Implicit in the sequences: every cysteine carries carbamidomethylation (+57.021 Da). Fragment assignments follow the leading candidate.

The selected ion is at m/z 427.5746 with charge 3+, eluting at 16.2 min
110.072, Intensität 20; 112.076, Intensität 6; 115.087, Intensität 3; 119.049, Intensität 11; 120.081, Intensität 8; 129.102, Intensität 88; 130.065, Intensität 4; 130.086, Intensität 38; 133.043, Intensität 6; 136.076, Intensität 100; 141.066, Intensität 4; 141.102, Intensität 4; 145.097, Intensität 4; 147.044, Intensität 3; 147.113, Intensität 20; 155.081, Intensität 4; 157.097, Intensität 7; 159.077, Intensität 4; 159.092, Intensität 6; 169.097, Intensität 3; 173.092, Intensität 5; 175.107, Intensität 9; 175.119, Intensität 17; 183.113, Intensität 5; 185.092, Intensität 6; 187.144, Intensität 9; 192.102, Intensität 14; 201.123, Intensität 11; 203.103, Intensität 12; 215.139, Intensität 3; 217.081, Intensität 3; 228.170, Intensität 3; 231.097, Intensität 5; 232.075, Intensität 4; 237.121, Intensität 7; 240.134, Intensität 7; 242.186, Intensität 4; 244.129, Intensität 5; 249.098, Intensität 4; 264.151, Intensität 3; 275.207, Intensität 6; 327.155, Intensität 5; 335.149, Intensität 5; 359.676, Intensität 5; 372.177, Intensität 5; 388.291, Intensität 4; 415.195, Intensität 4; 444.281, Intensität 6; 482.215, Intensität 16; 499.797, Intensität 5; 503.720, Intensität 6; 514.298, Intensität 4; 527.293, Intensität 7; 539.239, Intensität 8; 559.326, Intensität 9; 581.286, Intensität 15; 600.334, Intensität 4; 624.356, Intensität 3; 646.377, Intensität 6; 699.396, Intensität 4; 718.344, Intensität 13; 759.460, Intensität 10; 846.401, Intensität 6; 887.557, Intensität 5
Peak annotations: 147.113 = y1, 275.207 = y2, 388.291 = y3, 646.377 = y5, 759.460 = y6, 887.557 = y7, 444.281 = y7^2, 559.326 = y9^2, 129.102 = y1-H2O, 130.086 = y1-NH3, 499.797 = y8-H2O^2, 237.121 = a2, 372.177 = int(LEE), 136.076 = Y immonium
Rank 1: YTEKLEEIKK 0.99
Elemental formula: C58H97N13O19
Theoretical neutral mass: 1279.7024 Da
Precursor error: -0.3 ppm
Matched intensity: 48%
Bonds covered: 7 of 9
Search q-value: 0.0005
Protein match: Centrosomal protein of 41 kDa (CEP41, Q9BYV8)
Organism: Homo sapiens
Residues the ladder does not order: T2-E3
Likely also present: TTACQHVFCR/3 at m/z 427.19, with 175.119 = y1, 203.103 = b2, 335.149 = y2, 482.215 = y3, 581.286 = y4, 718.344 = y5, 846.401 = y6

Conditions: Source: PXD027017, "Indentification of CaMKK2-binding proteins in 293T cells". Species: Homo sapiens. Recorded for this sample: strain: HEK293T; material: cells; genotype: Flag empty vector; treatment: pull-down control (Flag empty vector); extract: anti-Flag immunoprecipitate. Proteolysis was carried out with trypsin. Fragmentation was carried out by HCD, with Q Exactive as the instrument.